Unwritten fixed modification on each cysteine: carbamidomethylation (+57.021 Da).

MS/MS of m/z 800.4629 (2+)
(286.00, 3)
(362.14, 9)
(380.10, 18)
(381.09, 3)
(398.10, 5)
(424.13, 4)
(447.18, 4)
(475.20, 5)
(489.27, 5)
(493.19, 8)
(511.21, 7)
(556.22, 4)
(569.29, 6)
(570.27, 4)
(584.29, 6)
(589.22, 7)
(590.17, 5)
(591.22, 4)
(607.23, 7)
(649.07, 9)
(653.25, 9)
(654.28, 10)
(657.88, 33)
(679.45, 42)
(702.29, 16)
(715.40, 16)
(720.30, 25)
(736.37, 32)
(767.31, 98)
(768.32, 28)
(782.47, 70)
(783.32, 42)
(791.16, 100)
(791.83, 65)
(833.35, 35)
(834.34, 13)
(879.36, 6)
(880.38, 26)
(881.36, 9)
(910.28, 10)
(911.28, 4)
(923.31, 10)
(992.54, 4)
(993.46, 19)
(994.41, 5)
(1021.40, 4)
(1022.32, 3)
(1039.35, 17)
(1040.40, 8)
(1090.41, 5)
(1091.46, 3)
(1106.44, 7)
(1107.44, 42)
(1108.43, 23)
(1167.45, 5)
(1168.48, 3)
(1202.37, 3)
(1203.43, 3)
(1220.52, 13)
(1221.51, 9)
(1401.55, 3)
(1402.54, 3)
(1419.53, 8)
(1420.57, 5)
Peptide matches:
1) ELHINLIPNK[Label:2H(4)]QDR[Label:13C(6)]: confident, 99%
Modifications: a SILAC label on K10 and a heavy SILAC label on R13; Monoisotopic mass: 1598.9138 Da; Bond coverage: 10 of 12; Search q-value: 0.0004; Source protein: Heat shock protein HSP 90-alpha (HSP90AA1, P07900); Location: 75-87; Neutral mass: 1598.911 Da; Residues the ladder does not order: P8-N9, Q11-D12
Annotated peaks:
424.13	y3+ +QDR[Label:13C(6)]
556.22	y4+ +K[Label:2H(4)]
767.31	y6+ +PN
880.38	y7+ +I
993.46	y8+ +L
1107.44	y9+ +N
1220.52	y10+ +I
679.45	y11++ +H
736.37	y12++ +L
380.10	b3+ +ELH
493.19	b4+ +I
607.23	b5+ +N
720.30	b6+ +L
833.35	b7+ +I
1419.53	b12+
653.25	y5-NH3+
1090.41	y9-NH3+
362.14	b3-H2O+
475.20	b4-H2O+
589.22	b5-H2O+
702.29	b6-H2O+
1401.55	b12-H2O+
1402.54	b12-NH3+
791.16	parent-H2O++
381.09	b3+ 13C
768.32	y6+ 13C
834.34	b7+ 13C
881.36	y7+ 13C
994.41	y8+ 13C
1091.46	y9-NH3+ 13C
1108.43	y9+ 13C
1221.51	y10+ 13C
1420.57	b12+ 13C

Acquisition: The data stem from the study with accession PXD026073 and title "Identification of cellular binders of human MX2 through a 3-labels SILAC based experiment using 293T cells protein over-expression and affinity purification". Organism(s): Homo sapiens. Sample details: strain: 293T; material: cell lysate; extract: streptavidin affinity purification. Enzyme: trypsin. The experiment used LTQ Orbitrap Velos as its mass spectrometer. Fragment masses are of low resolution, good to about 0.5 m/z.